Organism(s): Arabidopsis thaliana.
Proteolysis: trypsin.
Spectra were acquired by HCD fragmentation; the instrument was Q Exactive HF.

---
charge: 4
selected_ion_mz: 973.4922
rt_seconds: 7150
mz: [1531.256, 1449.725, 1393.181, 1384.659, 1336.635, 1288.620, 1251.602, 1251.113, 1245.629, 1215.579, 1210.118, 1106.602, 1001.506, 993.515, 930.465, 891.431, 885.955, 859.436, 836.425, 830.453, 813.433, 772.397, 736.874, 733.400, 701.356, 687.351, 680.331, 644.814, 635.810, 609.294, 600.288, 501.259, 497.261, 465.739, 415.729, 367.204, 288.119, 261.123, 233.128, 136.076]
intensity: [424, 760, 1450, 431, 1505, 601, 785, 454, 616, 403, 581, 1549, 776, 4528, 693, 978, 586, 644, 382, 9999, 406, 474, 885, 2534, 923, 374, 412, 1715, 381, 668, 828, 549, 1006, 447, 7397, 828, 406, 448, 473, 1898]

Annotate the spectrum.
830.453: y7+; 415.729: y7++; 993.515: y8+; 733.400: y6+; 136.076: Imm-Y; 644.814: b12++; 1106.602: y9+; 1336.635: b25++; 1393.181: b26++; 497.261: y8++; 891.431: b25+++; 701.356: b13++; 736.874: b14++; 367.204: y6++; 600.288: b11-H2O++; 1001.506: b9+; 1449.725: b27++; 930.465: b8+; 609.294: b11++; 859.436: b7+; 1245.629: y22++; 1288.620: b12+; 885.955: b17++; 1210.118: y21++; 501.259: b9++; 772.397: b15++; 233.128: int. YP-CO; 1251.113: b23++; 261.123: int. YP; 465.739: b8++; 1531.256: b28++; 288.119: int. ASE; 813.433: y7-NH3+; 1215.579: b22++; 836.425: b16++; 635.810: b12-H2O++

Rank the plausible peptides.
- VRDDM(ox)LLAASEALAAQVTEEHYANGLIYPPFSNIR, very strong, 99%

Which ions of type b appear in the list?
b7, b8, b9, b11, b12, b13, b14, b15, b16, b17, b22, b23, b25, b26, b27 and b28.

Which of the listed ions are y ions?
y6, y7, y8, y9, y21 and y22.

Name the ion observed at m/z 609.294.
The peak at m/z 609.294 comes from b11++, that is, the first 11 residues (VRDDMLLAASE), charge 2+.

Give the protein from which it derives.
NADP-dependent malic enzyme 2 (NADP-ME2, Q9LYG3), residues 508 to 542.